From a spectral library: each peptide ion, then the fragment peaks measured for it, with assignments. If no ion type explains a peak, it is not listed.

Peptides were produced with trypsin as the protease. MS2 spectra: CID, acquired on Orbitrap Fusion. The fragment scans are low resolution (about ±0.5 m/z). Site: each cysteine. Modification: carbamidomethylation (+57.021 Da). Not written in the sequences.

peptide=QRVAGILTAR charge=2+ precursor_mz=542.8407
246.26 5 y(2)+
443.21 17 y(4)-NH3+
460.26 8 y(4)+
533.72 100 prec-H2O++
630.37 8 y(6)+
701.46 9 y(7)+
738.55 7 b(7)+
800.50 13 y(8)+
801.39 9 y(8)+ iso1
910.57 9 b(9)+
Reliability: very strong

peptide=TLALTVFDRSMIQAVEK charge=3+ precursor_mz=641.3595
215.12 10 b(2)+
286.17 6 b(3)+
399.25 3 b(4)+
574.23 3 y(5)+
599.42 3 b(6)+
662.54 9 y(11)++
687.45 5 y(6)+
688.47 3 y(6)+ iso1
711.79 11 y(12)++
762.48 31 y(13)++
819.11 14 y(14)++
854.68 100 y(15)++
Reliability: very strong

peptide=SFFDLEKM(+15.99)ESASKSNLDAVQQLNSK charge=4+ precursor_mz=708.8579
348.17 13 y(3)+
408.87 9 y(7)++
461.31 20 y(4)+
571.48 8 y(5)-H2O+
572.30 15 b(9)++ or y(5)-NH3+
589.38 39 y(5)+
590.37 14 y(5)+ iso1
616.11 52 b(10)++
673.12 41 b(18)+++
695.04 8 b(12)++
717.42 27 y(6)+
802.33 9 b(14)++ or y(15)++
816.59 12 y(7)+
915.94 9 b(16)++ or y(24)+++
973.66 30 b(17)++
1009.20 100 b(18)++
1049.66 8 b(19)-H2O++
1058.62 30 b(19)++
Reliability: very strong